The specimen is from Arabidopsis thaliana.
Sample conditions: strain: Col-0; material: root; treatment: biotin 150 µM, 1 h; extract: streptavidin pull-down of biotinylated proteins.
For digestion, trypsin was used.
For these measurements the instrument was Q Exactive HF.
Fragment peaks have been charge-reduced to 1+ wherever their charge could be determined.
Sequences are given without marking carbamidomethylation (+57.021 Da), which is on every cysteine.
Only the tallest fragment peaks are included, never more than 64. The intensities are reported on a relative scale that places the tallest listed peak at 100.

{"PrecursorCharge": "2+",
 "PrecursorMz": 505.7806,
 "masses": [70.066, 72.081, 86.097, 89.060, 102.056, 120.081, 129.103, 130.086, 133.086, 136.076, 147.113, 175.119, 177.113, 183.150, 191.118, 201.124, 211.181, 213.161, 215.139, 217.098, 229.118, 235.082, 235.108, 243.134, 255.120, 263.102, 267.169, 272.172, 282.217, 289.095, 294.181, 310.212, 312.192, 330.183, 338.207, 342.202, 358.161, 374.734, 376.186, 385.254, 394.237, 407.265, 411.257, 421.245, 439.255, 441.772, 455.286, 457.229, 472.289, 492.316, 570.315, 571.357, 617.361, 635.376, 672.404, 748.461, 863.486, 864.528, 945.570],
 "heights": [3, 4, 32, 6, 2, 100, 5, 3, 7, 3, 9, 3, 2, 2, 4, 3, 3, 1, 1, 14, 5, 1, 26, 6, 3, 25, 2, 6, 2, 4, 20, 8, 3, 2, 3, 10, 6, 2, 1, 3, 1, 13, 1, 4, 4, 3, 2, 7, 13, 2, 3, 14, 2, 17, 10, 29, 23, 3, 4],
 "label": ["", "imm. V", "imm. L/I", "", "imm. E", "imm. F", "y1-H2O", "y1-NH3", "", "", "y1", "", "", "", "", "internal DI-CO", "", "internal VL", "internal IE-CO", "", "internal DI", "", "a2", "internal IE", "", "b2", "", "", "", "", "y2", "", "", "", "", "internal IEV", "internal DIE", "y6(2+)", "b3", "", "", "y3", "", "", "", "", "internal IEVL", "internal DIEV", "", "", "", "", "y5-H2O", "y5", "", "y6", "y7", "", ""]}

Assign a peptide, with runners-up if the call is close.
{"FDIEVLFK": "very high, 99%"}

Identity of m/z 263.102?
m/z: 263.102 | Ion: b2 | Description: the first 2 residues (FD), charge 1+

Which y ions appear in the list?
y1, y2, y3, y5, y6 and y7.

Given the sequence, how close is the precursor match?
Calc. m/z 505.7815, error -1.8 ppm.

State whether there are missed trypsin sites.
None were missed.